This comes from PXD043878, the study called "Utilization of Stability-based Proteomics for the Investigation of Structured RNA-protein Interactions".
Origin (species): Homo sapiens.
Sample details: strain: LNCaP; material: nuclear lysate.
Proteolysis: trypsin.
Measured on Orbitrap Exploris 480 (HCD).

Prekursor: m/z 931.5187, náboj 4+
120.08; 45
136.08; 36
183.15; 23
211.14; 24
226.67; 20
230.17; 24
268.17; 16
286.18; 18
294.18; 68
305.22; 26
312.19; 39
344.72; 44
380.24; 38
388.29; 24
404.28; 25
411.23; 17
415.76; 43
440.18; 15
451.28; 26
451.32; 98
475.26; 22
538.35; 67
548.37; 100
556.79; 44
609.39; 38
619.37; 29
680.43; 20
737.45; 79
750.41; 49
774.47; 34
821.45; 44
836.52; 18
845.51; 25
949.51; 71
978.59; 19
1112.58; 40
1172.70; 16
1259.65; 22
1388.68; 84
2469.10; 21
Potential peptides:
  (+304.21)-AVAAAAAAAVTPAAIAAATTTLAQEEPVAAPEPK(+304.21) (60%)
Precursor neutral mass: 3722.046 Da
Ion assignments:
  305.22 cleaved tag
  451.32 y1
  548.37 y2
  774.47 y4
  845.51 y5
  1172.70 b11